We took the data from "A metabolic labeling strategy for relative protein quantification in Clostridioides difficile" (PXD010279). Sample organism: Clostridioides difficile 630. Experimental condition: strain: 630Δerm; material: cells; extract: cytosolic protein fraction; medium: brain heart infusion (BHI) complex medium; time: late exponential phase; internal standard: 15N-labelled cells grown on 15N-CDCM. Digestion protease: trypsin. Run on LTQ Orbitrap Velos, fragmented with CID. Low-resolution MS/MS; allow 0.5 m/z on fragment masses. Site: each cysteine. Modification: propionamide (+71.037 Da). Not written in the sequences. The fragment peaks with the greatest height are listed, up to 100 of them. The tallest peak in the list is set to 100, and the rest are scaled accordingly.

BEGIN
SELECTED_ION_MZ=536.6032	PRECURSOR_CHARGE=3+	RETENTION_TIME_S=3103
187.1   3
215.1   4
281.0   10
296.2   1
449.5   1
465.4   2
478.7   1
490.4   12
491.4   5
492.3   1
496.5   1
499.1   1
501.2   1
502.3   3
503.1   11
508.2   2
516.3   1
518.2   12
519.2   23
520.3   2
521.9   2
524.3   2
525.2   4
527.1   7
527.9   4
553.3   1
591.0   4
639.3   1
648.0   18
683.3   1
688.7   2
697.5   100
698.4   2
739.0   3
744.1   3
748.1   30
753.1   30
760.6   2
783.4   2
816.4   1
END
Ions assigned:
y8(2+)	490.4
y10(2+) +SN	591.0
y11(2+) +N	648.0
y12(2+) +V	697.5
y12(3+)	465.4
y13(2+) +T	748.1
b2 +LT	215.1
y4-H2O	518.2
y4-NH3	519.2
y13-H2O(2+)	739.0
b10-H2O(2+)	527.9
a2	187.1
y4-NH3 iso1	520.3
Sequences that fit:
1. LTVNSNISKDEMEK (0.90)
Mods: none; Share of listed intensity explained: 68%; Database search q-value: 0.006; Protein: Leucine--tRNA ligase (leuS, Q182K8); Protein's organism: Clostridioides difficile; Measured neutral mass: 1606.788 Da